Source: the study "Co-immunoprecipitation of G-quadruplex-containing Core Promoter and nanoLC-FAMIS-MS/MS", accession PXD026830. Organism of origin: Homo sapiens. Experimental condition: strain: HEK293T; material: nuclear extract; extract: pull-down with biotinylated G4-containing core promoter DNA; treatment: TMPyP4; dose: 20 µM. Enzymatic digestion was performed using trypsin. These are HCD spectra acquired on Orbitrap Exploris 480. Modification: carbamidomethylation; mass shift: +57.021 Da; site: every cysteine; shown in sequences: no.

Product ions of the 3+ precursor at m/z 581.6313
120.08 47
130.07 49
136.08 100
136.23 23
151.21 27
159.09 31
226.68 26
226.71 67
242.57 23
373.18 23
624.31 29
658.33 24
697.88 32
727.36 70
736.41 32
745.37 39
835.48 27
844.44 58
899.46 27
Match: RTDVWSVYIDM(ox)TIK (fairly confident, 90%)
PTMs: oxidation on M11
Molecular formula: C78H123N19O24S
Monoisotopic mass: 1741.8709 Da
Precursor mass error: +0.7 ppm
Cleavages seen: 4 of 13
Protein match: Protein RRP5 homolog (PDCD11, Q14690)
Protein positions: 1794-1807
Protein's organism: Homo sapiens
Observed mass: 1741.872 Da
Stretches of unproven order: R1-D3, V4-W5, Y8-K14
Marked peaks: 136.08 imm. Y | 159.09 imm. W | 373.18 b3 | 658.33 b5 | 727.36 b6-H2O | 745.37 b6 | 844.44 b7 | 899.46 y7